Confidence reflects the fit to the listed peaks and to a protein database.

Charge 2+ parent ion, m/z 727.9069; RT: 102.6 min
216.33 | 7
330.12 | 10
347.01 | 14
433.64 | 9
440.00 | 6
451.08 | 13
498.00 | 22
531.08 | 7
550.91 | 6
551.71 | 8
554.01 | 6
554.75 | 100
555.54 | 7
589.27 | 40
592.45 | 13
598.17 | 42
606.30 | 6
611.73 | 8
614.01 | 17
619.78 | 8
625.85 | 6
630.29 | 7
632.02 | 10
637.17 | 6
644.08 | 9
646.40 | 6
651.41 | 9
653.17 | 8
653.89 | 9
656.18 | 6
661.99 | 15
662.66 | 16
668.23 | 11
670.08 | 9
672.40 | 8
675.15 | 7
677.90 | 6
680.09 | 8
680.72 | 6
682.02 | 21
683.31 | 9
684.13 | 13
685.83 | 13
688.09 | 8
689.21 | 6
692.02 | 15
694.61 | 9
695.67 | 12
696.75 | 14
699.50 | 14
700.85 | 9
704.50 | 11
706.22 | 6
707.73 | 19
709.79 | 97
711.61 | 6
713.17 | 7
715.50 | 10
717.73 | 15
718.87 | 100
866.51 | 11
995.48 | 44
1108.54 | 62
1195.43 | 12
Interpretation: (tmtpro)-VLYDAEISQI
Conf.: 98%
Modifications: a TMTpro tag on the N-terminus
Monoisotopic mass: 1453.7989 Da
Error: +0.2 ppm
Intensity explained: 27%
Cleavages seen: 3 of 9
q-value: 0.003
Protein match: Keratin, type II cytoskeletal 2 epidermal (KRT2, P35908)
Species: Homo sapiens
Observed mass: 1453.799 Da
Cleavage: one end was not made by the enzyme
Residues whose order the peaks leave open: V1-A5, S8-I10
Peak identities: 347.01 y3, 589.27 y5, 866.51 b5, 995.48 b6, 1108.54 b7, 330.12 y3-NH3, 718.87 precursor-H2O++

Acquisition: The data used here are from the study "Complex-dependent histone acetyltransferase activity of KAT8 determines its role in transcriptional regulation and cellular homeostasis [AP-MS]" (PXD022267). Taxonomy: Homo sapiens. Conditions of this sample: strain: THP-1; material: cells, anti-FLAG immunoprecipitate; treatment: anti-FLAG pull-down; mixed bait: parental, FLAG-KANSL2, FLAG-KANSL3, FLAG-KAT8. The protease used was trypsin. Which instrument and fragmentation? Orbitrap Fusion Lumos and CID. Fragment masses are of low resolution, good to about 0.5 m/z.